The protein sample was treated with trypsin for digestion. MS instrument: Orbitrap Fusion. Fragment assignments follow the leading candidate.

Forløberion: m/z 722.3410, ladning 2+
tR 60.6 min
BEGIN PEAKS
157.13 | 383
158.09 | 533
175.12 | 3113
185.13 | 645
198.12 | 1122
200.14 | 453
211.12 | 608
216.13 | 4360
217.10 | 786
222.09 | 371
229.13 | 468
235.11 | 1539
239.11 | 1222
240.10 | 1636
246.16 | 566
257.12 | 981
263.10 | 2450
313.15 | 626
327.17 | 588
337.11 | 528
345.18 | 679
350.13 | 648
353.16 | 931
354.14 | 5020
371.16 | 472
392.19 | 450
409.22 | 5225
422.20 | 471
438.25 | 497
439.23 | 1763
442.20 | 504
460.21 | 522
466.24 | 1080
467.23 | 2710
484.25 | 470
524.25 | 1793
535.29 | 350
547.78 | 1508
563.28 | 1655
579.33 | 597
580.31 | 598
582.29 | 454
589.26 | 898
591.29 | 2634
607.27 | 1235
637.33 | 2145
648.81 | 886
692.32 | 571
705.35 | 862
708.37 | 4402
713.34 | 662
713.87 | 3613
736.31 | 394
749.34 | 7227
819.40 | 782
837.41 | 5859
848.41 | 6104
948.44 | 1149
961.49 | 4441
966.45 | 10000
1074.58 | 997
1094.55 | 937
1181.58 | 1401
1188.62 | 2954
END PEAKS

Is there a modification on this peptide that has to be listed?
Nope.

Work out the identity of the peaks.
175.12 [y1], 246.16 [y2], 409.22 [y3], 524.25 [y4], 637.33 [y5], 708.37 [y6], 837.41 [y7], 966.45 [y8], 1094.55 [y9], 547.78 [y9++], 1181.58 [y10], 591.29 [y10++], 648.81 [y11++], 263.10 [b2], 350.13 [b3], 607.27 [b5], 736.31 [b6], 158.09 [y1-NH3], 229.13 [y2-NH3], 392.19 [y3-NH3], 819.40 [y7-H2O], 948.44 [y8-H2O], 582.29 [y10-H2O++], 460.21 [b4-H2O], 589.26 [b5-H2O], 235.11 [a2], 713.34 [parent-H2O++], 157.13 [internal AL-CO], 185.13 [internal AL], 198.12 [internal SK-H2O], 216.13 [internal SK], 327.17 [internal SKE-H2O], 345.18 [internal SKE]

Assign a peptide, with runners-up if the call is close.
FDSKEEALDYAR [high, 99%]

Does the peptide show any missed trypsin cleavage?
1; cleavage was missed after K4.

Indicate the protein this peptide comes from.
NADH-ubiquinone oxidoreductase family protein (SPO0482, Q5LW61, Ruegeria pomeroyi), residues 55 to 66.

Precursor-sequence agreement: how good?
The computed m/z is 722.3412; the error is therefore -0.2 ppm.

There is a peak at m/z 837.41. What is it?
Ion y7 is the peak at m/z 837.41: the last 7 residues (EALDYAR), charge 1+.